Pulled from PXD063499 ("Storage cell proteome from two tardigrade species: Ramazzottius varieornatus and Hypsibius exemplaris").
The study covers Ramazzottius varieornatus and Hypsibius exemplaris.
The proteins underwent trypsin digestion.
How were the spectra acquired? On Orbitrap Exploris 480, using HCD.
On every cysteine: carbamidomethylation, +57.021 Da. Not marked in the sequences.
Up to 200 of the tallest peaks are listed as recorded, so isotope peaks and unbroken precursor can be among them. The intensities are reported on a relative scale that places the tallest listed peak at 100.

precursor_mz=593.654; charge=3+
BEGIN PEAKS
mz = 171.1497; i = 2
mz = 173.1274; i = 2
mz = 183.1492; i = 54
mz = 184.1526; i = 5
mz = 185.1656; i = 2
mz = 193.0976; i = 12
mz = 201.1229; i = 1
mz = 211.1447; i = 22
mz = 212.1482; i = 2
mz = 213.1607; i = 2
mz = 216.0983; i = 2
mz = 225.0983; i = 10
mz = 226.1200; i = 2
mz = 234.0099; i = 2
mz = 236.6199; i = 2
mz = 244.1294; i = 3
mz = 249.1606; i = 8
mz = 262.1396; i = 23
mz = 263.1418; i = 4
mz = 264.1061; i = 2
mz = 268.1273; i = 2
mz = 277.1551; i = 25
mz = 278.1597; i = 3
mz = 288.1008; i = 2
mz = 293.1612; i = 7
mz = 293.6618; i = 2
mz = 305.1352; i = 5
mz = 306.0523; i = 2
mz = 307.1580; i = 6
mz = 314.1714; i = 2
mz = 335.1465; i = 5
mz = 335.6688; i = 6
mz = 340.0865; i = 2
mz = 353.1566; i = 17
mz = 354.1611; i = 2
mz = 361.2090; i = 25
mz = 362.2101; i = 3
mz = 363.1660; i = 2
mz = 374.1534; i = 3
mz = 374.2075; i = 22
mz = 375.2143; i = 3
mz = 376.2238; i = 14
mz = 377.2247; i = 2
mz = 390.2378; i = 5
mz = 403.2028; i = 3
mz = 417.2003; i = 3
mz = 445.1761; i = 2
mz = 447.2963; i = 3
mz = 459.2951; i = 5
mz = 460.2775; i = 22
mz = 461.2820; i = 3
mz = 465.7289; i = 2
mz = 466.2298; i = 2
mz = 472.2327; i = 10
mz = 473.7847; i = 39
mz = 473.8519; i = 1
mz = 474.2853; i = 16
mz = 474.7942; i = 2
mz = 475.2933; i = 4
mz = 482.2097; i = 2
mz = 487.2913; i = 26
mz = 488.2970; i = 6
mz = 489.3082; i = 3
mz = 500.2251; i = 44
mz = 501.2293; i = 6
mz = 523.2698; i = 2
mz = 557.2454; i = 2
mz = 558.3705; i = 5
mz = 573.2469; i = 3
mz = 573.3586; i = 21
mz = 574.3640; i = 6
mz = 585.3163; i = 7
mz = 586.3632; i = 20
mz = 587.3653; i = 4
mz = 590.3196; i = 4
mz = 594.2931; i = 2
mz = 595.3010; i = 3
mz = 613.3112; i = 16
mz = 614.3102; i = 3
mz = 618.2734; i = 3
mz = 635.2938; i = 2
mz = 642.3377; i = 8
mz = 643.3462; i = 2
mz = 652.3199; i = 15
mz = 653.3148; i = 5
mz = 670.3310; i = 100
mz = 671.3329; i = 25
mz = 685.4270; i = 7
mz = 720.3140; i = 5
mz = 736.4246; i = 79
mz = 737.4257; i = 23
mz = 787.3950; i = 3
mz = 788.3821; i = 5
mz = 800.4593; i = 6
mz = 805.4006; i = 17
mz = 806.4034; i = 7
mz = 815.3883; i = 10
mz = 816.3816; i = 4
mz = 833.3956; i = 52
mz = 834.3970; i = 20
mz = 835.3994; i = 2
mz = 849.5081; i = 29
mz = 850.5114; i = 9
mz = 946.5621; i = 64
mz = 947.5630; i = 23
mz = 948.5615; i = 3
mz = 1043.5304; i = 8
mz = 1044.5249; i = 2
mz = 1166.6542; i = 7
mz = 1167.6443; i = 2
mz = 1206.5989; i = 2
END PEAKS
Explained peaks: 183.1492 int(PI-CO), 184.1526 int(PI-CO) isotope, 185.1656 int(LV-CO), 211.1447 int(PI), 212.1482 int(PI) isotope, 213.1607 int(LV), 216.0983 int(SQ), 225.0983 b2, 244.1294 y2-H2O, 249.1606 int(IY-CO), 262.1396 y2, 263.1418 y2 isotope, 277.1551 int(IY), 278.1597 int(IY) isotope, 307.1580 b5 2+, 314.1714 int(VVD), 335.1465 b3-H2O, 335.6688 b6 2+, 353.1566 b3, 354.1611 b3 isotope, 361.2090 y3, 362.2101 y3 isotope, 363.1660 int(SQF), 374.2075 int(YPI), 375.2143 int(YPI) isotope, 376.2238 int(YLV), 377.2247 int(YLV) isotope, 390.2378 int(IYL), 417.2003 b7 2+, 460.2775 y4, 461.2820 y4 isotope, 465.7289 b8 2+, 466.2298 b8 2+ isotope, 472.2327 a4, 473.7847 y8 2+, 474.2853 y8 2+ isotope, 475.2933 int(YLVV), 482.2097 b4-H2O, 487.2913 int(PIYL), 488.2970 int(PIYL) isotope, 489.3082 int(IYLV), 500.2251 b4, 501.2293 b4 isotope, 573.3586 y5, 574.3640 y5 isotope, 585.3163 a5, 586.3632 int(PIYLV), 587.3653 int(PIYLV) isotope, 595.3010 b5-H2O, 613.3112 b5, 614.3102 b5 isotope, 642.3377 a6, 643.3462 a6 isotope, 652.3199 b6-H2O, 670.3310 b6, 671.3329 b6 isotope, 685.4270 int(PIYLVV), 736.4246 y6, 737.4257 y6 isotope, 805.4006 a7, 806.4034 a7 isotope, 815.3883 b7-H2O, 833.3956 b7, 834.3970 b7 isotope, 835.3994 b7 2nd isotope, 849.5081 y7, 850.5114 y7 isotope, 946.5621 y8, 947.5630 y8 isotope, 948.5615 y8 2nd isotope, 1043.5304 b9, 1044.5249 b9 isotope, 1166.6542 y10, 1206.5989 b10
Ranking: {"HSQFIGYPIYLVVDK": "99%"}
Monoisotopic mass: 1777.9403 Da
Matched intensity: 90%
Backbone bonds with an ion: 12 of 14
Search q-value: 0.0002
Protein: HSP90-2 (RvY_12993-1, A0A1D1VLC6)
Protein positions: 204-218
Taxon: Ramazzottius varieornatus
Neutral mass: 1777.940 Da